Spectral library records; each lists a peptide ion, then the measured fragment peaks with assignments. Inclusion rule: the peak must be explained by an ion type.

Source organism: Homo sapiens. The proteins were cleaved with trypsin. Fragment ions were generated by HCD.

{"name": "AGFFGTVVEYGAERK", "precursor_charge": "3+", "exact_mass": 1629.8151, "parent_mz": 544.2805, "mzs": [101.072,102.055,120.081,129.066,129.102,130.086,136.076,147.113,171.149,173.129,177.102,199.144,201.124,205.097,229.118,240.135,258.146,267.150,276.134,288.134,295.145,303.213,306.145,357.214,362.194,476.248,486.265,503.296,525.782,560.318,576.304,596.305,604.818,669.343,669.849,678.352,723.380,780.397,780.894,834.406,852.421,951.492,1050.567,1208.618], "intensities": [3,4,100,5,8,5,9,6,13,5,5,6,10,3,4,7,4,8,8,4,3,4,3,3,3,6,2,3,2,13,5,3,22,3,3,12,16,2,3,2,22,18,4,3], "label": ["a2","imm(E)","imm(F)","b2","y1-H2O","y1-NH3","imm(Y)","y1","internal VV-CO","internal TV-CO","internal GF-CO","internal VV","internal TV","internal GF","internal VE","internal GTV-H2O","internal GTV","internal FF-CO","b3","internal FGT-H2O","internal FF","y2","internal FGT","internal GTVV","y6^2+","y8^2+","y4-NH3","y4","y9^2+","y5","y10^2+","y11-NH3^2+","y11^2+","y12-H2O^2+","y12-H2O^2+ 13C","y12^2+","y6","y14^2+","y14^2+ 13C","y7-H2O","y7","y8","y9","y11"]}
Match probability: 99%